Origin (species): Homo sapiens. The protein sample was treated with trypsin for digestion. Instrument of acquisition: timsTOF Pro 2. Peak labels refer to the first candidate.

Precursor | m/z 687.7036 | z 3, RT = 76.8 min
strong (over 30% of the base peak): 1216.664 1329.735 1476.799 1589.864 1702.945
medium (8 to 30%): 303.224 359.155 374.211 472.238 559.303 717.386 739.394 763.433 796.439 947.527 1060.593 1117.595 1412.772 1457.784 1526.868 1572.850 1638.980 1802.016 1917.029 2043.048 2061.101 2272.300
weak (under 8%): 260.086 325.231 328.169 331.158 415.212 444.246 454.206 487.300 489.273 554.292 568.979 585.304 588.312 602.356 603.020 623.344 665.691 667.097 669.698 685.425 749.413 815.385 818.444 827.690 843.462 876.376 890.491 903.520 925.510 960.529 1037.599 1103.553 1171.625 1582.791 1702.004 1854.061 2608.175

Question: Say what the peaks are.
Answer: y4 at 489.273; y5 +L at 602.356; y6 +D at 717.386; y7 +T at 818.444; y9 +NK at 1060.593; y10 +G at 1117.595; y10^2 at 559.303; y11 +V at 1216.664; y12 +L at 1329.735; y13 +M[Oxidation] at 1476.799; y14 +I at 1589.864; y15 +I at 1702.945; y16 +V at 1802.016; y17 +D at 1917.029; b3 +GSD at 260.086; b4 +V at 359.155; b5 +I at 472.238; b15 at 1572.850; y15-NH3^2 at 843.462; a4 at 331.158; a5 at 444.246; precursor at 2061.101; internal IIM[Oxidation] at 374.211

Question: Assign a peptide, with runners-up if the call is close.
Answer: GSDVIIM[Oxidation]LVGNKTDLADKR (prob. 99%)

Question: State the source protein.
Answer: Ras-related protein Rab-6A (RAB6A, P20340), residues 116 to 134 (other genes whose proteins hold it: 1).